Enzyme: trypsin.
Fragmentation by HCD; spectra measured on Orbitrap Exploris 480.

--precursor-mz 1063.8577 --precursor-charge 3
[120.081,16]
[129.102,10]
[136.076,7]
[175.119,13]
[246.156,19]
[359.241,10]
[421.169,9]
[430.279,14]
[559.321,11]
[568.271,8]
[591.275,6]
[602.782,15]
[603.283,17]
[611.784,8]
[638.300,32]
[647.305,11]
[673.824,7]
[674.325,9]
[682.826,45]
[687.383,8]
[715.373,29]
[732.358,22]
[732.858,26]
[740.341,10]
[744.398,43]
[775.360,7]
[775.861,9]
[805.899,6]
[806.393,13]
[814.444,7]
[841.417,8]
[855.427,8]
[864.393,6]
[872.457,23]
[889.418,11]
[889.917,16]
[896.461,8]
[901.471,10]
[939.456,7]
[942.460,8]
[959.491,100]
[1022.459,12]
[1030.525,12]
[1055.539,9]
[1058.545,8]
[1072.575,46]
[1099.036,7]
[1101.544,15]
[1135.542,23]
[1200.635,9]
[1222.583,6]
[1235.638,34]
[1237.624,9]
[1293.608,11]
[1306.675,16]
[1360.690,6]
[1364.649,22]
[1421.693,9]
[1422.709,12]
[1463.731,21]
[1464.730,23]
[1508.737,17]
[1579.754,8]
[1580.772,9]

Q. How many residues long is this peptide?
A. It has 31 residues.

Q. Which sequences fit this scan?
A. DFSTGRAESAISAAVFASDAYISQGQEALAR (secure, 99%)

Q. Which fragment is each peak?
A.
ion	m/z
imm(F)	120.081
imm(Y)	136.076
y1	175.119
y2	246.156
y3	359.241
int. FASD	421.169
y4	430.279
y5	559.321
b11 2+	568.271
b12-H2O 2+	602.782
b12-NH3 2+	603.283
b12 2+	611.784
b13-H2O 2+	638.300
b13 2+	647.305
b14-H2O 2+	673.824
b14-NH3 2+	674.325
b14 2+	682.826
y6	687.383
b15 2+	732.358
b15 2+ isotope	732.858
y7	744.398
b16 2+	805.899
b17 2+	841.417
y8-NH3	855.427
b8	864.393
y8	872.457
b19 2+	942.460
y9	959.491
b10	1022.459
y10-NH3	1055.539
y10	1072.575
b11	1135.542
b12	1222.583
y11	1235.638
b13	1293.608
y12	1306.675
b14	1364.649
y13	1421.693
b15	1463.731
b15 isotope	1464.730
y14	1508.737
y15	1579.754